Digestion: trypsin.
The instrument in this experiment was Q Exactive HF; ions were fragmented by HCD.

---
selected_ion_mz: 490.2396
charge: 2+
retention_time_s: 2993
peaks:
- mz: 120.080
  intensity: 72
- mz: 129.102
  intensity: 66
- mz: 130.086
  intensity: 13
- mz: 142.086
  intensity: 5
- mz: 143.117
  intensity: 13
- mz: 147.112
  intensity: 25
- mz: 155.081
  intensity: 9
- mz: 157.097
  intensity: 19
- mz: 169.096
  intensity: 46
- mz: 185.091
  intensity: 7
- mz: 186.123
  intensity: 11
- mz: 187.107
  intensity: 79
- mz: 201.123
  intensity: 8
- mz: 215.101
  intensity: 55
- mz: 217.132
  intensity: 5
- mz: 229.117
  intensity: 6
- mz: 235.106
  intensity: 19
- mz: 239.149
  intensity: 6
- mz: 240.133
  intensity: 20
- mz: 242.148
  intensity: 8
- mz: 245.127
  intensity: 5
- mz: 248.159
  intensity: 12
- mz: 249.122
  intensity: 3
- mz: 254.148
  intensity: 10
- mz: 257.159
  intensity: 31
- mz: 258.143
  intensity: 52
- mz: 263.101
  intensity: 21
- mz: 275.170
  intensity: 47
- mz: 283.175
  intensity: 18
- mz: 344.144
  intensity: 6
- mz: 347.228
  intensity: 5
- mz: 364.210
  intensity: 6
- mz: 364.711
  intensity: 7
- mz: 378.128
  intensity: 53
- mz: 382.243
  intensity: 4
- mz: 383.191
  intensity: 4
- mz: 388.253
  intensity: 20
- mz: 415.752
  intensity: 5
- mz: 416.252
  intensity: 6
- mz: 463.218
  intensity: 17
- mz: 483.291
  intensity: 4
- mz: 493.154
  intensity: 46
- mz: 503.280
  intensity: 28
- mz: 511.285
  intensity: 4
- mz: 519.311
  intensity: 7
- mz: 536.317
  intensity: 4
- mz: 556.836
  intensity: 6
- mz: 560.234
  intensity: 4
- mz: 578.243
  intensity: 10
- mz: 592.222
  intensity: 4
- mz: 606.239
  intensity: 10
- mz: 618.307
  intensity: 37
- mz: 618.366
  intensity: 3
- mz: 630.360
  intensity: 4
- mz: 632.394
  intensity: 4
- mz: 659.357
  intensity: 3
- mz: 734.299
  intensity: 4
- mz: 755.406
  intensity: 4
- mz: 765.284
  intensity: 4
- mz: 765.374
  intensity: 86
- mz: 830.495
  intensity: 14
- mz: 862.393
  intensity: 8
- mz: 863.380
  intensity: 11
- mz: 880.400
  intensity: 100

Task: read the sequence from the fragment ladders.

For precursor m/z 490.2396 and charge 2+: neutral mass 978.465 Da.

We read the y series from the C-terminus, starting from water plus a proton (19.018):
y1 147.112: +128.094 = K
y2 275.170: +128.058 = Q
y3 388.253: +113.083 = L/I
y4 503.280: +115.027 = D
y5 618.307: +115.027 = D
y6 765.374: +147.067 = F
y7 880.400: +115.026 = D
Last y ion to MH+: 99.07 = V

Reading from the N-terminal end, the b series starts at a proton (1.007):
b2 215.101: +214.094 = possibly D + V (order not shown)
b 592.222: +377.121 = a stretch that the mass alone does not identify
Beyond the last b ion, up to the whole peptide (MH+, less water): 369.24 = a stretch that the mass alone does not identify

The matched peptide reads VDFDDIQK and has a calculated mass of 978.466 Da. These steps cannot tell L from I.

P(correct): 0.99
Peak identities: y7 at 880.400 | y6 at 765.374 | a2 at 187.107 | imm F at 120.080 | y1-H2O at 129.102 | b2 at 215.101 | int. DFD at 378.128 | y2-NH3 at 258.143 | y2 at 275.170 | int. DFDD at 493.154 | y5 at 618.307 | y2-H2O at 257.159 | y4 at 503.280 | y1 at 147.112 | int. DF at 263.101 | y3 at 388.253 | int. DF-CO at 235.106 | y1-NH3 at 130.086 | y7-NH3 at 863.380 | y7-H2O at 862.393 | int. DI-CO at 201.123 | int. IQ at 242.148 | int. DI at 229.117 | int. DDI at 344.144 | b5 at 592.222 | y6++ at 383.191
Another precursor seems to contribute: SPFEKPGVPGKPTITAVTK, 4+, precursor 489.28. Ions: b2 at 185.091 | y2 at 248.159 | y3 at 347.228 | y5 at 519.311 | y6 at 632.394 | y8 at 830.495